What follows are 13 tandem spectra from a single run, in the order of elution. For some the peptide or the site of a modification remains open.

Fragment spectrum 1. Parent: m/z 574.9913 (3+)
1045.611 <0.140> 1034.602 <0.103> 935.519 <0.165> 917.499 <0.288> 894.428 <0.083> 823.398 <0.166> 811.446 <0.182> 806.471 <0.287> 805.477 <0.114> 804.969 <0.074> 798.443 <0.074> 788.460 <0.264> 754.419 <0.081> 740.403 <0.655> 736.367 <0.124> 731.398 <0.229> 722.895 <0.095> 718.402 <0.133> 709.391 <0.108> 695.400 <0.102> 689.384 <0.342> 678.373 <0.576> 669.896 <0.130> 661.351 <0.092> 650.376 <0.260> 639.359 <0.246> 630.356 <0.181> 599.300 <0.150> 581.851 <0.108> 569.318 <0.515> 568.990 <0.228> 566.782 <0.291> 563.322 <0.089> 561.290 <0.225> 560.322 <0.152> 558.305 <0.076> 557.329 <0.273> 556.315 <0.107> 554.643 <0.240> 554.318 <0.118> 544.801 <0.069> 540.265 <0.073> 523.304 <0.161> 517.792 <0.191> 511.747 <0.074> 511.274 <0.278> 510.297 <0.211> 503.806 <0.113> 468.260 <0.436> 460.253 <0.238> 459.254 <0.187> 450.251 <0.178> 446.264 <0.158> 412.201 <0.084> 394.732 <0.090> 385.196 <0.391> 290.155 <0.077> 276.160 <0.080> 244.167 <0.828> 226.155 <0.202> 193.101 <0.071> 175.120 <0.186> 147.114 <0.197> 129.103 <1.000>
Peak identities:
y1 147.114
y2 244.167
y4 446.264
y5 561.290
y6 689.384
y7 788.460
y7^2 394.732
y8 917.499
y8^2 459.254
y9 1045.611
y9^2 523.304
y12^2 669.896
y14^2 804.969
b3 385.196
b3^2 193.101
b5^2 290.155
b6 678.373
b7 806.471
b8 935.519
b8^2 468.260
b9^2 517.792
b10^2 581.851
b11^2 639.359
b13^2 740.403
y1-H2O 129.103
y2-H2O 226.155
y8-H2O^2 450.251
b6-NH3 661.351
b11-H2O^2 630.356
b13-H2O^2 731.398
a6 650.376
p-H2O^3 568.990
p-NH3^3 569.318
y14^2 13C 805.477
What it could be:
- NNRPPVKEVKDTTPK (99%)
Modifications: none | Formula: C74H127N23O24 | Mass error: +5.6 ppm | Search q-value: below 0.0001 | Order not shown by the fragments: N2-R3

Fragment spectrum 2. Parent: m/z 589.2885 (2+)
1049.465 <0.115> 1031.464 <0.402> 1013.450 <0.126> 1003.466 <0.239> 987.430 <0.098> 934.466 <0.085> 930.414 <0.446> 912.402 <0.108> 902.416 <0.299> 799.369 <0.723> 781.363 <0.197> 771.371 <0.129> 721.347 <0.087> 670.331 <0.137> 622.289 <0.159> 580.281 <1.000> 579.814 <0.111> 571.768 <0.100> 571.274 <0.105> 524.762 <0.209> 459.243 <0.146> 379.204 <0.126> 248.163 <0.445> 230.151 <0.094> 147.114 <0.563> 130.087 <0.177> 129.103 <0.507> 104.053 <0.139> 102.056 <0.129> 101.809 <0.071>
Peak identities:
y1 147.114
y2 248.163
y3 379.204
y6 622.289
y7 721.347
y9 934.466
y10^2 524.762
b7 670.331
b8 799.369
b9 930.414
b10 1031.464
y1-H2O 129.103
y1-NH3 130.087
y2-H2O 230.151
b8-H2O 781.363
b9-H2O 912.402
b10-H2O 1013.450
a1 102.056
a9 902.416
a10 1003.466
p-H2O^2 580.281
M immonium 104.053
What it could be:
- ENGRVGGEMTK (99%)
Modifications: none | Formula: C46H80N16O18S | Mass error: +5.7 ppm | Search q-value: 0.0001 | Order not shown by the fragments: G3-R4

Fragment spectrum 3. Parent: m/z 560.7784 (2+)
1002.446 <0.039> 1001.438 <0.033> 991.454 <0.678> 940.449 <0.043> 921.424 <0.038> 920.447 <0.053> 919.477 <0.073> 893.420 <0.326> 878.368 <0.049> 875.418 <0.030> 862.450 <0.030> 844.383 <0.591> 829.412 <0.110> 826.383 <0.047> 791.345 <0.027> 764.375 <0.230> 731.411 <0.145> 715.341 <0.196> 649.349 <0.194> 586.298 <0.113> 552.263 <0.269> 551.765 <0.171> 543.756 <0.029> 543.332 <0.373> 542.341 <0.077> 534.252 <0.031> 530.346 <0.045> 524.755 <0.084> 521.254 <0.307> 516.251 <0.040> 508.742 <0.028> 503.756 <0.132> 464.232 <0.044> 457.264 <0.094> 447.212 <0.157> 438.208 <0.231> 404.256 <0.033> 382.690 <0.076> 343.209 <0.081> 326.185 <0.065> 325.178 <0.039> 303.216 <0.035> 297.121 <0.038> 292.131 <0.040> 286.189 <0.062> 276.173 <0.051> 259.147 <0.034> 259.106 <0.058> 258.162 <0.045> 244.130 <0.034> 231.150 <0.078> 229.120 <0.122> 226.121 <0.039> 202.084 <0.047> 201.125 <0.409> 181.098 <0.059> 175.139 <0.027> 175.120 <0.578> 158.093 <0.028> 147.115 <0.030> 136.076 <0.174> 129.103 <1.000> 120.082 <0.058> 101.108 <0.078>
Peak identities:
y3 343.209
y5 586.298
y6 715.341
y7 844.383
y8 991.454
b2 276.173
b4 534.252
y3-NH3 326.185
b2-H2O 258.162
b2-NH3 259.147
b4-H2O 516.251
a1 101.108
p-NH3^2 551.765
F immonium 120.082
p-NH3^2 13C 552.263
What it could be:
- KFEEENPRA picked at isotope +1 (90%)
Modifications: none | Formula: C48H74N14O17 | Order not shown by the fragments: E5-N6, P7-A9
Another precursor seems to contribute: DIEDKGGTMR [z=2] - y1 175.120, b2 229.120, y4 464.232, y5 521.254, y6 649.349, y7 764.375, y8 893.420

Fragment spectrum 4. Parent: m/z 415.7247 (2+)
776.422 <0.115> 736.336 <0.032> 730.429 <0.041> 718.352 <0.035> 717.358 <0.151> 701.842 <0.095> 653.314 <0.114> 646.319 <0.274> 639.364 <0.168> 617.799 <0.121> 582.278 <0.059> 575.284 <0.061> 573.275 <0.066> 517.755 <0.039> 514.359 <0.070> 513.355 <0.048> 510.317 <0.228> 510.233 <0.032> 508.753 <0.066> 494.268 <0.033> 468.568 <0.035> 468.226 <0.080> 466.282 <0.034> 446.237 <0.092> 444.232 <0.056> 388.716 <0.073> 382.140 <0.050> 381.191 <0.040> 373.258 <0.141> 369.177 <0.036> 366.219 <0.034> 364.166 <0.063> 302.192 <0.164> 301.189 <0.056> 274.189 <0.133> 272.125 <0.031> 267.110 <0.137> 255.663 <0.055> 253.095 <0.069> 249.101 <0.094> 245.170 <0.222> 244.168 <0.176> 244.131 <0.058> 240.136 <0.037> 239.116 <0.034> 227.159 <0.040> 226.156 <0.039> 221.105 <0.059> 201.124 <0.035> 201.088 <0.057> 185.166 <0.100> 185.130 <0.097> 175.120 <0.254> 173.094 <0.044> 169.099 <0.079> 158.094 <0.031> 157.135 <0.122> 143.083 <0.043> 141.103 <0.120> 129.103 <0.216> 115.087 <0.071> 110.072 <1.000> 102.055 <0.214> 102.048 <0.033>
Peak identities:
y1 175.120
y4 446.237
y5 575.284
y6 646.319
y7 717.358
b2 185.130
y1-NH3 158.094
a2 157.135
E immonium 102.055
What it could be:
- LAAEVGDR (99%)
Modifications: none | Formula: C34H59N11O13 | Mass error: +6.6 ppm | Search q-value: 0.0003 | Order not shown by the fragments: V5-D7

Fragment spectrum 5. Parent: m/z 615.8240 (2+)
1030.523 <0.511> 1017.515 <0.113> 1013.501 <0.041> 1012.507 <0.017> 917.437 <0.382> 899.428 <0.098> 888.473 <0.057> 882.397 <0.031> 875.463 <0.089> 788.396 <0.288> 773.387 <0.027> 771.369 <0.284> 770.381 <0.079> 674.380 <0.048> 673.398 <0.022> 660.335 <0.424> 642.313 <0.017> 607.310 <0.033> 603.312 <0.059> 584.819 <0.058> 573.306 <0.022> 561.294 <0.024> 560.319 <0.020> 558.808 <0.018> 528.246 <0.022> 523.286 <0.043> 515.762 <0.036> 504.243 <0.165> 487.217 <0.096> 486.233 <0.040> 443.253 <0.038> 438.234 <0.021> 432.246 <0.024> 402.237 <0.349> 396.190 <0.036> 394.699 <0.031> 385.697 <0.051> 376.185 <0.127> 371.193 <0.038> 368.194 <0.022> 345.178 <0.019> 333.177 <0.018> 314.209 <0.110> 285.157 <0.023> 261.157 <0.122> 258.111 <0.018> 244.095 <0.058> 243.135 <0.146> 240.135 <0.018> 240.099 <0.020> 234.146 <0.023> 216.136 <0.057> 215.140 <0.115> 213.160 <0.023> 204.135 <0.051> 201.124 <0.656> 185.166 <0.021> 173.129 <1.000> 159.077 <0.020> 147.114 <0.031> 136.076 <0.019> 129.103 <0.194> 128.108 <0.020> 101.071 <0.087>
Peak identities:
y1 147.114
y2 204.135
y3 261.157
y4 376.185
y5 504.243
y6 603.312
y7 660.335
y8 788.396
y8^2 394.699
y9 917.437
y10 1030.523
y10^2 515.762
b2 201.124
b3 314.209
b4 443.253
y1-H2O 129.103
y5-H2O 486.233
y5-NH3 487.217
y8-H2O 770.381
y8-NH3 771.369
y8-H2O^2 385.697
y9-H2O 899.428
y10-H2O 1012.507
y10-NH3 1013.501
a2 173.129
p-NH3^2 607.310
int. VL-CO 185.166
int. VL 213.160
int. LE-CO 215.140
int. EQ-H2O 240.099
int. LE 243.135
int. QD 244.095
int. EQ 258.111
int. QGV 285.157
int. LEQ 371.193
Q immonium 101.071
What it could be:
- TVLEQGVQDGGK (99%)
Modifications: none | Formula: C51H87N15O20 | Mass error: +6.7 ppm | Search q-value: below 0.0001 | Order not shown by the fragments: T1-V2

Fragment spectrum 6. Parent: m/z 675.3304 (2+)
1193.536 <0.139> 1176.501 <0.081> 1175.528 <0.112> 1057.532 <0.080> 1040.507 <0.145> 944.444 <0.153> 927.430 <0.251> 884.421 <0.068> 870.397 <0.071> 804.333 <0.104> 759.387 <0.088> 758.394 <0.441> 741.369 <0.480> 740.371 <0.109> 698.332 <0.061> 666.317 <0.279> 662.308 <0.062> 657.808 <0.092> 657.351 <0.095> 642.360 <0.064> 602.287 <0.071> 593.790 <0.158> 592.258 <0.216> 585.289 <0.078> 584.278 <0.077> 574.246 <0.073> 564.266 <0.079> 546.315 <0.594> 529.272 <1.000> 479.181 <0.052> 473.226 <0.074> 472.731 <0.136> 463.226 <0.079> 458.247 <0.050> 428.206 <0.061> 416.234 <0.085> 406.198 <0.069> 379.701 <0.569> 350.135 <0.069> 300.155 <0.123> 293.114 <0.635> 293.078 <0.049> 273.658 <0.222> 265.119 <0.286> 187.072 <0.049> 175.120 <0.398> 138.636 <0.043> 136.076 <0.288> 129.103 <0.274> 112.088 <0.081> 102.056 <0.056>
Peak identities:
y1 175.120
y5 546.315
y7 758.394
y7^2 379.701
y9 944.444
y9^2 472.731
y10 1057.532
y10^2 529.272
y11^2 593.790
b2 293.114
b3 406.198
b4 463.226
b5 592.258
b7 804.333
b11 1175.528
y4-NH3 458.247
y7-H2O 740.371
y7-NH3 741.369
y8-NH3 870.397
y9-NH3 927.430
y10-NH3 1040.507
y11-NH3^2 585.289
b5-H2O 574.246
a2 265.119
a5 564.266
p-H2O^2 666.317
int. GE 187.072
int. ELG 300.155
int. PDASGR 584.278
E immonium 102.056
R-NH3 immonium 112.088
Y immonium 136.076
What it could be:
- YELGEPDASGRR (99%)
Modifications: none | Formula: C56H88N18O21 | Mass error: +6.7 ppm | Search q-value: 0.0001 | Order not shown by the fragments: P6-D7, A8-R11

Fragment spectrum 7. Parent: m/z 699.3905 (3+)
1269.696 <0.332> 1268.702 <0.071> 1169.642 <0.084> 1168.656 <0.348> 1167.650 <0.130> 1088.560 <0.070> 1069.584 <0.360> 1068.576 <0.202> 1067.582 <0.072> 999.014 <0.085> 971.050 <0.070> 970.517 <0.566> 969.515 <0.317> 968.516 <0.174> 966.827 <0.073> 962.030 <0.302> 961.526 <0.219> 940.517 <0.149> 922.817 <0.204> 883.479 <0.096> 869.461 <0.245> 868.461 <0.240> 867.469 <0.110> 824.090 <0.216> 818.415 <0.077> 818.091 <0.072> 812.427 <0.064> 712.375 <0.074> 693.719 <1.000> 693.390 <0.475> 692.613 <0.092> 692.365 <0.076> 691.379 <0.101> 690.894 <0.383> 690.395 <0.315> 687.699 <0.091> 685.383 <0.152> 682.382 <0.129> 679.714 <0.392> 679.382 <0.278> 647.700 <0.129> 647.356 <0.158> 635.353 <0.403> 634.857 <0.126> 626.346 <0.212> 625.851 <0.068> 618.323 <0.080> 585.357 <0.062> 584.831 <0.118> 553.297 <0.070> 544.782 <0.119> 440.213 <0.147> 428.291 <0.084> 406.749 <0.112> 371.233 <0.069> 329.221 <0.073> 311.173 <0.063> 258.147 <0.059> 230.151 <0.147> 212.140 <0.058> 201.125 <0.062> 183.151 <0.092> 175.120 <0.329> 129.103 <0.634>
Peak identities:
y1 175.120
y6^2 406.749
y17^2 970.517
y17^3 647.356
b13^2 692.365
b16^2 883.479
b17^2 961.526
y17-NH3^2 962.030
p-H2O^3 693.390
p-NH3^3 693.719
What it could be:
- RVGGANYQVPIEVRPERR (90%)
Modifications: none | Formula: C90H150N32O26 | Mass error: +4.7 ppm | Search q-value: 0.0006 | Order not shown by the fragments: V2-E12, R14-E16

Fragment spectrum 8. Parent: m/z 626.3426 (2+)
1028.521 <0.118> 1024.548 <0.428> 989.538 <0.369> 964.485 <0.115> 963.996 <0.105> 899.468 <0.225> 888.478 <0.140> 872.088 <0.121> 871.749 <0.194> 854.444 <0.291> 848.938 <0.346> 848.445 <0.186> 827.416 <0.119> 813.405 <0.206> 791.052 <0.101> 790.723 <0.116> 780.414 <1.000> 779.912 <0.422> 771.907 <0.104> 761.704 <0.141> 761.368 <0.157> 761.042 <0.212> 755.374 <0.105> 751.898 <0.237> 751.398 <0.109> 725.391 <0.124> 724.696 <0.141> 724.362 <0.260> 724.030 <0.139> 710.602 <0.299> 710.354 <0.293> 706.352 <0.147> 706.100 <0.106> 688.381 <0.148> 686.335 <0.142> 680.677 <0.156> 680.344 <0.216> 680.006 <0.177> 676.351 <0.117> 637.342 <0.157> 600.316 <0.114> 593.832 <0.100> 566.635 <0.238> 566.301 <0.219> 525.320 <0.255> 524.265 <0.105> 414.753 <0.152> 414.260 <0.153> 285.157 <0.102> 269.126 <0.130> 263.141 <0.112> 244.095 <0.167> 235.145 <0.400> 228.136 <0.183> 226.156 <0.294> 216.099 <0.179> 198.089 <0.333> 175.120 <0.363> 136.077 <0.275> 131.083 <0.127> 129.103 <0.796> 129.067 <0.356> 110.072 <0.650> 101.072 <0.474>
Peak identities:
y1 175.120
y5 525.320
y7 725.391
y8 854.444
y10 1024.548
b2 228.136
b3 285.157
y6-NH3 637.342
Q immonium 101.072
What it could be:
- VQGIEAEPGVPR (90%)
Modifications: none | Formula: C54H90N16O18 | Mass error: +7.0 ppm | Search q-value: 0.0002 | Order not shown by the fragments: V1-Q2, A6-E7, P8-P11

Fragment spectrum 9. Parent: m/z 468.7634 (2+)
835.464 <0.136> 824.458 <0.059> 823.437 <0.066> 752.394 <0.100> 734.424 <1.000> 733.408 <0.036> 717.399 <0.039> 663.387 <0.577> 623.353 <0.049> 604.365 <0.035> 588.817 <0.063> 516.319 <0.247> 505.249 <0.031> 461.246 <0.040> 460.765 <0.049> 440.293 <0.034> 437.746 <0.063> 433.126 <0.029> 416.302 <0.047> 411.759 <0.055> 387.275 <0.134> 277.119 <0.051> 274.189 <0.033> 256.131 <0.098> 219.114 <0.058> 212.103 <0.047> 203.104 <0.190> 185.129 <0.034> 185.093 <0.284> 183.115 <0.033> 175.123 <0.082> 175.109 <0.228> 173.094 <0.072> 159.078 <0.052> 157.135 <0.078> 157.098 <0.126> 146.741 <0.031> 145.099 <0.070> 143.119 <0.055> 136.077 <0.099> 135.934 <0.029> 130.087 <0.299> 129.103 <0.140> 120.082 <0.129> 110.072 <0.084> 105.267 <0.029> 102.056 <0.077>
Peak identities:
y2 274.189
y3 387.275
y4 516.319
y5 663.387
y6 734.424
b2 203.104
y6-NH3 717.399
b2-H2O 185.093
b3-H2O 256.131
a2 175.109
int. TA-CO 145.099
int. TA 173.094
int. AF 219.114
int. FE 277.119
int. AFEL 461.246
E immonium 102.056
F immonium 120.082
What it could be:
- TTAFELVR (99%)
Modifications: none | Formula: C42H69N11O13 | Mass error: +4.9 ppm | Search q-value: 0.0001 | Order not shown by the fragments: V7-R8

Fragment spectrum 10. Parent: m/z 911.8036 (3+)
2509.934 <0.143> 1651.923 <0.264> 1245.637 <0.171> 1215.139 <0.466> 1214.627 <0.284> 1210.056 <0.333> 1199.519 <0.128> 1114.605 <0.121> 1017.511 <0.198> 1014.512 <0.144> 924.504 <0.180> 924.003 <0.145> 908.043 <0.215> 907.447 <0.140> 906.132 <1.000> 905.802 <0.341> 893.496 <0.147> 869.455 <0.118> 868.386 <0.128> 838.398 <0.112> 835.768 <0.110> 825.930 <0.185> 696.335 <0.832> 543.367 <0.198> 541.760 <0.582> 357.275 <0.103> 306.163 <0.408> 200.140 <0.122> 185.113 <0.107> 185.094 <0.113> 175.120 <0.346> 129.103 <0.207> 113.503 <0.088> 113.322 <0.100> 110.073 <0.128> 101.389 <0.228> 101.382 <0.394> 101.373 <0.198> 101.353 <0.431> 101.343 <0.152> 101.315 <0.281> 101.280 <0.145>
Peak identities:
y1 175.120
y2 306.163
y8^2 541.760
y13^2 838.398
b14 1651.923
b20^2 1214.627
a2 200.140
p-H2O^3 905.802
p-NH3^3 906.132
H immonium 110.073
b20^2 13C 1215.139
What it could be:
- NIYTILRSPHVNKDSREQFEMR (60%)
- none of these (40%)

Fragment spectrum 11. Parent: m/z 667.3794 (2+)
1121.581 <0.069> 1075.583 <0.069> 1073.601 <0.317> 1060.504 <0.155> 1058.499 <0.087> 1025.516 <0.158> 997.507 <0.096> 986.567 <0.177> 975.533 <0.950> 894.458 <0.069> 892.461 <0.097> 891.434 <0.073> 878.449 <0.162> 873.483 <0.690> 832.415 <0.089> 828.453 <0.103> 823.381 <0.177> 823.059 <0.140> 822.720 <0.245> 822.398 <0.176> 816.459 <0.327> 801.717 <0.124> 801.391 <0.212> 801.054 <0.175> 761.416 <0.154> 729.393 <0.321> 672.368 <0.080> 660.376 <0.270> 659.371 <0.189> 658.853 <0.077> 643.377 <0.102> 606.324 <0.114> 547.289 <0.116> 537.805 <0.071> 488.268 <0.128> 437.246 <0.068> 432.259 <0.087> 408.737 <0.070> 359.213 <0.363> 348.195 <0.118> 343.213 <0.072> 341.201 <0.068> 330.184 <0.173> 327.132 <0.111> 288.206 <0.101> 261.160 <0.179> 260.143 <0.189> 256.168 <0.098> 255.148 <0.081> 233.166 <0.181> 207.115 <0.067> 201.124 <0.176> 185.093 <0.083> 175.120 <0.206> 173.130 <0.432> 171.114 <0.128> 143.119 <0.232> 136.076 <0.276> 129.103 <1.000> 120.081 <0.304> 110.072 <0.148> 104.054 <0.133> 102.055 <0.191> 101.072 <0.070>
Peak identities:
y1 175.120
y6 606.324
y8 816.459
y8^2 408.737
y9 873.483
y9^2 437.246
y10 986.567
y11 1073.601
b2 261.160
b3 348.195
b3-H2O 330.184
a2 233.166
F immonium 120.081
What it could be:
- LFSIGPITSATAR (99%)
Modifications: none | Formula: C60H100N16O18 | Mass error: +3.1 ppm | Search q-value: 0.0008 | Order not shown by the fragments: L1-F2, P6-I7, T8-A12

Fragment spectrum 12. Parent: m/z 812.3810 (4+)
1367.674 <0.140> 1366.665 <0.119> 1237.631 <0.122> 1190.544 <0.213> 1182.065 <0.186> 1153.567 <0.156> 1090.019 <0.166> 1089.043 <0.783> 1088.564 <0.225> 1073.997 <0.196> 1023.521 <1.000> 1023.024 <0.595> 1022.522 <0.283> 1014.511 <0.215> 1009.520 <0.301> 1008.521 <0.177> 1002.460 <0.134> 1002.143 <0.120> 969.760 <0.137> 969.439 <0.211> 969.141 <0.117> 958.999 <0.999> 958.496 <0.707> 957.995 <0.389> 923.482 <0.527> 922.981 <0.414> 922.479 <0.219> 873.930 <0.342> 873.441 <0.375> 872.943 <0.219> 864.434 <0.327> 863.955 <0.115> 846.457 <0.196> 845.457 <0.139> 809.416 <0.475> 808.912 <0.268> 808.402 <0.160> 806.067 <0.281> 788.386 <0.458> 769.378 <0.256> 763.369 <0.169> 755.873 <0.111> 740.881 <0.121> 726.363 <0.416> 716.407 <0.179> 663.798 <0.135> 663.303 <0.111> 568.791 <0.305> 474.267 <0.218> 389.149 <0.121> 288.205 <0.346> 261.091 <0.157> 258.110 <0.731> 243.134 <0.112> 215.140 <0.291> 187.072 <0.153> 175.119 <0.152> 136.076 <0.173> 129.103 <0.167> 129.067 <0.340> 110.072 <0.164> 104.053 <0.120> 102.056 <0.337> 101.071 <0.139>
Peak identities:
y21^2 1190.544
y26^3 1002.143
b2 243.134
y1-H2O 129.103
a1 102.056
a2 215.140
Q immonium 101.071
M immonium 104.053
H immonium 110.072
What it could be:
- ELVTWTHPANDEDTQMMAEDNLRMSLAK (60%)
- none of these (40%)
Another precursor seems to contribute: AGEMEAVQHLEEVYENKGEIR [z=3] - b2 129.067, y1 175.119, b3 258.110, y2 288.205, b4 389.149, y4 474.267, y6 716.407

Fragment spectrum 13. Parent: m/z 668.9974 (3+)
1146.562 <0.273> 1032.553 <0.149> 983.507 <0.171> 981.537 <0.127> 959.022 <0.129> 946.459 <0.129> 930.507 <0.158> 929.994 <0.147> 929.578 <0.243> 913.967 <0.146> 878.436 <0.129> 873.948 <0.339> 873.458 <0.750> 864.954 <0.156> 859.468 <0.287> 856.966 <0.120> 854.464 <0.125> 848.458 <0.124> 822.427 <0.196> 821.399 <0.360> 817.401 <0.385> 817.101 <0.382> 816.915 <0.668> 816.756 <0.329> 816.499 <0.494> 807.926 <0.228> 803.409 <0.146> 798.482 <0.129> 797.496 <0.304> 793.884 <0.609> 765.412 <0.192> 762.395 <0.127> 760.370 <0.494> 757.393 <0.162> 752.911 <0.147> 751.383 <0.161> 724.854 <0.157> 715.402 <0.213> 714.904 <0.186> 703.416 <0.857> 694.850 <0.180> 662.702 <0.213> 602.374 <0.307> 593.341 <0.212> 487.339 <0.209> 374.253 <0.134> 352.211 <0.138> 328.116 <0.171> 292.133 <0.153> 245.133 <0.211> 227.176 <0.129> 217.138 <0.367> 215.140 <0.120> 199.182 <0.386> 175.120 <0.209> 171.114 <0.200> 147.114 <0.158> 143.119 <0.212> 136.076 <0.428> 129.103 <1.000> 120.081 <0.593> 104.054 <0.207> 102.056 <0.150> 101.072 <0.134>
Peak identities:
y1 147.114
y8 983.507
y9 1146.562
y13^2 793.884
y16^2 946.459
b2 171.114
y1-H2O 129.103
a2 143.119
E immonium 102.056
M immonium 104.054
F immonium 120.081
Y immonium 136.076
What it could be:
- IGFTPDDIYTSLEM(ox)KMK (65%)
- IGFTPDDIYTSLEMKM(ox)K (25%)
Another precursor seems to contribute: MLMTKDDLTRDQALLLLTDLAKR [z=4] - y1 175.120, b2 245.133, y3 374.253, y4 487.339, y6 703.416, y7 816.499

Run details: Sampled organism(s): Acididesulfobacillus acetoxydans. Sample conditions: strain: DSM 29876; material: cells; medium: anoxic basal medium with glycerol and yeast extract; time: mid-exponential phase; treatment: sulfate as electron acceptor (20 mM sulfate). Digestion was done with trypsin. For these measurements the instrument was Orbitrap Exploris 480 and fragmentation was done by HCD.